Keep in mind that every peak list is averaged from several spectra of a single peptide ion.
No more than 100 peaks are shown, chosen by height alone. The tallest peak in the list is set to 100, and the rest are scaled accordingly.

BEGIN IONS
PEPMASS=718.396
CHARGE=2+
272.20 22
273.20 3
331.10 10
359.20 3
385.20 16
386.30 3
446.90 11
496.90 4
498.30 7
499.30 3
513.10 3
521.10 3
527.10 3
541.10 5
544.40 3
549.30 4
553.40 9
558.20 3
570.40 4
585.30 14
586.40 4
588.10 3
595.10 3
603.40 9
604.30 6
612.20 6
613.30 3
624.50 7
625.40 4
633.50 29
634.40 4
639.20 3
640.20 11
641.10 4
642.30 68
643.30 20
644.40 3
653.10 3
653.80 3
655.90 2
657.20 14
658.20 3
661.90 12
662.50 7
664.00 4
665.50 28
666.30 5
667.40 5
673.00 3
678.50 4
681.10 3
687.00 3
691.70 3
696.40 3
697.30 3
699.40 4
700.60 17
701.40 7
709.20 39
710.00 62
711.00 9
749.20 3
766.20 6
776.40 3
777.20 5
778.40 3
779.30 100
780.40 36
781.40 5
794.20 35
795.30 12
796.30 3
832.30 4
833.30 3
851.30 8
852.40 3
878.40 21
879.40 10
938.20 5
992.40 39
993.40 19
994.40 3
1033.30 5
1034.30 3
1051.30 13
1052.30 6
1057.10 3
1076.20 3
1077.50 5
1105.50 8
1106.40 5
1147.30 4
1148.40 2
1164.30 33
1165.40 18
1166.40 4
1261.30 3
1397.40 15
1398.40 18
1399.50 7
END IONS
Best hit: LGC(+57.02)INVHGSLLPR 0.99
Modified residues: carbamidomethylation on C3
Molecular formula: C62H106N20O17S
Theoretical neutral mass: 1434.7766 Da
Bonds covered: 11 of 12
Source protein: Methionyl-tRNA formyltransferase (fmt, P23882)
Location: 105-117
Order taken from the database: P12-R13
Peaks accounted for:
m/z 272.20: y2+
m/z 331.10: b3+
m/z 385.20: y3+
m/z 386.30: y3+ M+1
m/z 498.30: y4+
m/z 499.30: y4+ M+1
m/z 541.10: b5-NH3+
m/z 553.40: y10++
m/z 558.20: b5+
m/z 585.30: y5+
m/z 586.40: y5+ M+1
m/z 633.50: y11++
m/z 639.20: b6-H2O+
m/z 640.20: b6-NH3+
m/z 641.10: b6-NH3+ M+1
m/z 642.30: y6+
m/z 643.30: y6+ M+1
m/z 657.20: b6+
m/z 658.20: b6+ M+1
m/z 661.90: y12++
m/z 709.20: prec-H2O++
m/z 776.40: b7-H2O+
m/z 777.20: b7-NH3+
m/z 779.30: y7+
m/z 780.40: y7+ M+1
m/z 794.20: b7+
m/z 795.30: b7+ M+1
m/z 851.30: b8+
m/z 852.40: b8+ M+1
m/z 878.40: y8+
m/z 879.40: y8+ M+1
m/z 938.20: b9+
m/z 992.40: y9+
m/z 993.40: y9+ M+1
m/z 1033.30: b10-H2O+
m/z 1051.30: b10+
m/z 1052.30: b10+ M+1
m/z 1105.50: y10+
m/z 1106.40: y10+ M+1
m/z 1164.30: b11+
m/z 1165.40: b11+ M+1

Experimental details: The sample analysed here came from Escherichia coli. Tandem mass spectra were obtained by CID. Fragment masses are of low resolution, good to about 0.5 m/z.